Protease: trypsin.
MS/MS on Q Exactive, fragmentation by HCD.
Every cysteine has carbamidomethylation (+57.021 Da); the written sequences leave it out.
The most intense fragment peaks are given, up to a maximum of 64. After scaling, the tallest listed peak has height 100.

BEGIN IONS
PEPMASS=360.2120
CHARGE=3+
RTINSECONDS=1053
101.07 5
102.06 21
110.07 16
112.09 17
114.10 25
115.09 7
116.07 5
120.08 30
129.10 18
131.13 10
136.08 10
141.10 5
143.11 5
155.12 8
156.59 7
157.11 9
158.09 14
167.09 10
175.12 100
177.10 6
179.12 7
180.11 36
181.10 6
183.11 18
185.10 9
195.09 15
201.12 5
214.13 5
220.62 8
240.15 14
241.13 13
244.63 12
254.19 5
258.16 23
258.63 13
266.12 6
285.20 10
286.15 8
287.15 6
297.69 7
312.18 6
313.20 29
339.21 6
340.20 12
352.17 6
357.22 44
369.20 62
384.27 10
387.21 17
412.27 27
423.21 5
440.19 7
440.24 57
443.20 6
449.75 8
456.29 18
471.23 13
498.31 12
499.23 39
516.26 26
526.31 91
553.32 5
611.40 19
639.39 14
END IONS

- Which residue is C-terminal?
  Arginine (R)

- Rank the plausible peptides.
  QRQLLQHR
Chance of being right: 0.90

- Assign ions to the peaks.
  m/z 175.12: y1
m/z 312.18: y2
m/z 156.59: y2++
m/z 440.24: y3
m/z 220.62: y3++
m/z 553.32: y4
m/z 526.31: b4
m/z 639.39: b5
m/z 157.11: y1-H2O
m/z 158.09: y1-NH3
m/z 423.21: y3-NH3
m/z 101.07: a1
m/z 498.31: a4
m/z 611.40: a5
m/z 110.07: imm. H
m/z 112.09: imm. R-NH3

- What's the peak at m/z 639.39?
  Assignment for m/z 639.39: b5, i.e. the first 5 residues (QRQLL), charge 1+.

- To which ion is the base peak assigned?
  At m/z 175.12 the ion is y1, which denotes the last residue (R), charge 1+.

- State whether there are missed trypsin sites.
  Missed cleavages: 1; C-terminal to R2.